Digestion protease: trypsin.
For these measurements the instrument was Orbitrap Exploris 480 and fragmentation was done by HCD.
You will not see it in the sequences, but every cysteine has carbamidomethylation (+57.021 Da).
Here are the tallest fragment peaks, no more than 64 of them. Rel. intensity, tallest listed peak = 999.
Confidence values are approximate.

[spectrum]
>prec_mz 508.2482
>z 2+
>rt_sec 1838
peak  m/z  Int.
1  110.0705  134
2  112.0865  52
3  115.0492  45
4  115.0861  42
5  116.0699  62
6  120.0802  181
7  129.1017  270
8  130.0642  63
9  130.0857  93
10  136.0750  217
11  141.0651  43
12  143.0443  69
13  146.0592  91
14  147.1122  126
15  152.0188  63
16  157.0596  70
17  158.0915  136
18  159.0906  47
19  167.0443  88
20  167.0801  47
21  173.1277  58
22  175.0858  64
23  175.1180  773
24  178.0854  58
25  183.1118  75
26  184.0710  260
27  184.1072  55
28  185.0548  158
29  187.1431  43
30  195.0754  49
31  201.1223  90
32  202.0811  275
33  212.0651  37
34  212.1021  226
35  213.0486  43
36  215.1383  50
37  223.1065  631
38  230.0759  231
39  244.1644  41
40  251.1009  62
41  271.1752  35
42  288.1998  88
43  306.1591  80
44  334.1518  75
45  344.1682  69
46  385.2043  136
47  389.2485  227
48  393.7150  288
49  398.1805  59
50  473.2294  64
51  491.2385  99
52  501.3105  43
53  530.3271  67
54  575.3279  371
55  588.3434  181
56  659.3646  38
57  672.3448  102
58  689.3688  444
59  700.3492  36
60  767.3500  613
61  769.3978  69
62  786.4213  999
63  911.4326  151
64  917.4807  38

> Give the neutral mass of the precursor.
Subtract 1.00728 from the m/z and multiply the result by 2: 1014.482 Da.

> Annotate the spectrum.
112.0865 is imm. R-NH3; 158.0915 is y1-NH3; 159.0906 is imm. W; 175.1180 is y1; 184.1072 is int(PN-CO); 187.1431 is int(TI-CO); 202.0811 is a2; 212.0651 is b2-H2O; 212.1021 is int(PN); 213.0486 is b2-NH3; 215.1383 is int(TI); 230.0759 is b2; 271.1752 is y2-NH3; 288.1998 is y2; 385.2043 is y6-NH3(2+); 389.2485 is y3; 393.7150 is y6(2+); 398.1805 is int(PNW); 575.3279 is y4; 672.3448 is y5-NH3; 689.3688 is y5; 769.3978 is y6-NH3; 786.4213 is y6

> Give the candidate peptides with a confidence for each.
NDPNWTIR
Estimated confidence: 0.99
Other contenders: none

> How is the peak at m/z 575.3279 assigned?
m/z 575.3279 is assigned as y4, that is, the last 4 residues (WTIR), charge 1+.

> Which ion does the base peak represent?
m/z: 786.4213 | Ion: y6 | Description: the last 6 residues (PNWTIR), charge 1+